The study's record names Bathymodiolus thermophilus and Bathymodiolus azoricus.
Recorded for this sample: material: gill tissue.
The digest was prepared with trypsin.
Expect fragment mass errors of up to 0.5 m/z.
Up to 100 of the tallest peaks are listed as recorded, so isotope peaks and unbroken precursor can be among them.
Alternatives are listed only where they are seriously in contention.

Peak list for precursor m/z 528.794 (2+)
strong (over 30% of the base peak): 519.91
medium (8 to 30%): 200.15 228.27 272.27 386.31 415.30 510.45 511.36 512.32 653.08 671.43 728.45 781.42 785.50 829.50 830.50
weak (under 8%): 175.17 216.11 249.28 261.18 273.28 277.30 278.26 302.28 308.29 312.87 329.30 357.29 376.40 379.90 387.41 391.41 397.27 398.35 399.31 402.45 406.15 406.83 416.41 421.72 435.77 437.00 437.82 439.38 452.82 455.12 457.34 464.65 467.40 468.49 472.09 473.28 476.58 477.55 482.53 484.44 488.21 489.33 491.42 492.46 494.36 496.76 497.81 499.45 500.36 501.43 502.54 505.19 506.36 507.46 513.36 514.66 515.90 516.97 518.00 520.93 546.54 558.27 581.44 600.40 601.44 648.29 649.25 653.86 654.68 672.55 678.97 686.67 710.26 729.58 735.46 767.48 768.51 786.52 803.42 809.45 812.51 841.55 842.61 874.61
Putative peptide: NLTQTLNPR [firm, 99%]
Elemental formula: C44H77N15O15
Intensity explained: 51%
Bonds covered: 7 of 8
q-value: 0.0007
Measured neutral mass: 1055.573 Da
Annotation: 175.17 (y1) | 272.27 (y2) | 386.31 (y3) | 499.45 (y4) | 600.40 (y5) | 728.45 (y6) | 829.50 (y7) | 415.30 (y7(2+)) | 228.27 (b2) | 329.30 (b3) | 457.34 (b4) | 558.27 (b5) | 671.43 (b6) | 785.50 (b7) | 812.51 (y7-17) | 439.38 (b4-18) | 767.48 (b7-18) | 768.51 (b7-17) | 200.15 (a2) | 519.91 (parent-18(2+)) | 387.41 (y3 M+1) | 601.44 (y5 M+1) | 672.55 (b6 M+1) | 729.58 (y6 M+1) | 786.52 (b7 M+1) | 830.50 (y7 M+1)